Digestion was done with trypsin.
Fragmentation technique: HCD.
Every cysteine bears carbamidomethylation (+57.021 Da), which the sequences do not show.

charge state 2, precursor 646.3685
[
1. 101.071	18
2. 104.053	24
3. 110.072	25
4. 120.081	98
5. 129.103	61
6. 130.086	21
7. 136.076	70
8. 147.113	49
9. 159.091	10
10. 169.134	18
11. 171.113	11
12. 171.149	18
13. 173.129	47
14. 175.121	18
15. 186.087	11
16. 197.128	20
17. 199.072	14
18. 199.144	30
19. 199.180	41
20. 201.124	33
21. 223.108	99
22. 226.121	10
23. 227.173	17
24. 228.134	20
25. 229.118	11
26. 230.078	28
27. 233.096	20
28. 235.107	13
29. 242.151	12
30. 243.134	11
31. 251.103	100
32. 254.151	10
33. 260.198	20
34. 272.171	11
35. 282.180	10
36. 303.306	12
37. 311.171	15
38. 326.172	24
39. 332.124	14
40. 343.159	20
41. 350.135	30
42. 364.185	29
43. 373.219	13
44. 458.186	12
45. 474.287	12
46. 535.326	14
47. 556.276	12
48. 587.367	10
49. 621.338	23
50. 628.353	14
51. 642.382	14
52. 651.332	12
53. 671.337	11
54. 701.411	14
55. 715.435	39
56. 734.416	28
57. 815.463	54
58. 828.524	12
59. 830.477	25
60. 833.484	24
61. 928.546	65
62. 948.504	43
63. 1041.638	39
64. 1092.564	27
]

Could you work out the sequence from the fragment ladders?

A precursor at m/z 646.3685 with charge 2+ means a neutral mass of 1290.722 Da.

y-ion series, C-terminus onward, starting at 19.018 (water plus a proton):
y1 147.113: +128.095 = K
y2 260.198: +113.085 = L/I
y4 474.287: +214.089 = tentatively D + V, order unknown
y5 587.367: +113.080 = L/I
y6 701.411: +114.044 = N
y7 815.463: +114.052 = N
y8 928.546: +113.083 = L/I
y9 1041.638: +113.092 = L/I
MH+ exceeds the last y ion by 250.09, corresponding to tentatively S + Y, order unknown

b series, read from the N-terminus, starting from a proton (1.007):
b2 251.103: +250.096 = tentatively S + Y, order unknown
b3 364.185: +113.082 = L/I

The steps fix <250.096>LLNNL<214.089>LK, where a mass stands for residues that they leave open. L = Leu or Ile.

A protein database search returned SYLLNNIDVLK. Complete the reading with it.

250.096 Da is SY, whose residues add up to 250.095.
214.089 Da is DV, whose residues add up to 214.095.
Its calculated mass is 1290.718 Da, and the precursor gives 1290.722.

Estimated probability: 99%
Identified fragments: [(129.103, "y1-H2O"), (130.086, "y1-NH3"), (136.076, "imm Y"), (147.113, "y1"), (223.108, "a2"), (233.096, "b2-H2O"), (251.103, "b2"), (260.198, "y2"), (343.159, "internal NID"), (364.185, "b3"), (474.287, "y4"), (587.367, "y5"), (701.411, "y6"), (815.463, "y7"), (928.546, "y8"), (1041.638, "y9")]